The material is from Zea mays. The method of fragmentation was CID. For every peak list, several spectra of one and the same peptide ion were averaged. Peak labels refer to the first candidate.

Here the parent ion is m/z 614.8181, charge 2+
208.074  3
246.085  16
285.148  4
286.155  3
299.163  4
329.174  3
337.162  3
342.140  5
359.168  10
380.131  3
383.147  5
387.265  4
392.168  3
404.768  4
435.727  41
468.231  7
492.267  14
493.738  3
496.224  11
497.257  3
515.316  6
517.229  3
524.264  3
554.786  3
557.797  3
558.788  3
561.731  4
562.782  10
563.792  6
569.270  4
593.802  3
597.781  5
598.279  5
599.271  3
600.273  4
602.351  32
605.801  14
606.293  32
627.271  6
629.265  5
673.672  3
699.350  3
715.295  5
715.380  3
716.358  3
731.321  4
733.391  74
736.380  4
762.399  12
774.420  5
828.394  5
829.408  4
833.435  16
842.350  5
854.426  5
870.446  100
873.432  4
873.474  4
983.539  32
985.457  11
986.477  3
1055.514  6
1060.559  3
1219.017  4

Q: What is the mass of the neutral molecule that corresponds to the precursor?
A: 1227.622 Da [(m/z − 1.00728) × 2].

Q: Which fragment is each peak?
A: 246.09 [b2], 329.17 [internal SQL], 342.14 [b3-NH3], 359.17 [b3], 387.27 [y3], 435.73 [y7(2+)], 468.23 [a4], 492.27 [y8(2+)], 496.22 [b4], 515.32 [y4], 602.35 [y5], 605.80 [parent-H2O(2+)], 606.29 [parent-NH3(2+)], 715.38 [y6-H2O], 716.36 [y6-NH3], 733.39 [y6], 842.35 [b7], 870.45 [y7]

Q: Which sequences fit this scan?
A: NMIHMSQLVR
Posterior probability: 0.99
Also possible: none

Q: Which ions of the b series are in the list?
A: b2, b3, b4 and b7.

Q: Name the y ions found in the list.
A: y3, y4, y5, y6, y7 and y8.

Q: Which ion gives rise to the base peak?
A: The m/z 870.446 peak is y7, meaning the last 7 residues (HMSQLVR), charge 1+.